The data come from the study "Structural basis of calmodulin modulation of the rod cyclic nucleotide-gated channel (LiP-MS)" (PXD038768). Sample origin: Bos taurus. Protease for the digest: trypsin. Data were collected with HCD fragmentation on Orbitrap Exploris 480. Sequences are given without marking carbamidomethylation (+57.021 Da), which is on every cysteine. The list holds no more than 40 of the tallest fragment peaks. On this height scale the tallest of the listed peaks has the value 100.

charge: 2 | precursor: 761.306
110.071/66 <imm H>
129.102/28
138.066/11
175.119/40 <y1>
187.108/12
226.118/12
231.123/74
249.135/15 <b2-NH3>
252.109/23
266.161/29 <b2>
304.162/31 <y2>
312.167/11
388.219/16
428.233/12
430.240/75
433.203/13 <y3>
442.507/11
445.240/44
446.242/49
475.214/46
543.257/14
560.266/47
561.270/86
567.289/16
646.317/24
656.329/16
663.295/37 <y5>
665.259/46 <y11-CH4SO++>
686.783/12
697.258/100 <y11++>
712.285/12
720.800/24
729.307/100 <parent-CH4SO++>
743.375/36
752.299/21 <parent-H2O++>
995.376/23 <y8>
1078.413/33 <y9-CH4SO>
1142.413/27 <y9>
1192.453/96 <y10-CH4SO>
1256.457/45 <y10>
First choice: KHNM(ox)CGDTEEER
Match probability: 99%
PTMs: oxidation on M4 | Bond coverage: 8 of 11 | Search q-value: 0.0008 | From protein: Glutathione S-transferase (GSTM3, Q2KIV8) | Location: 87-98 | Protein's organism: Bos taurus | Residues whose order the peaks leave open: C5-D7, T8-E9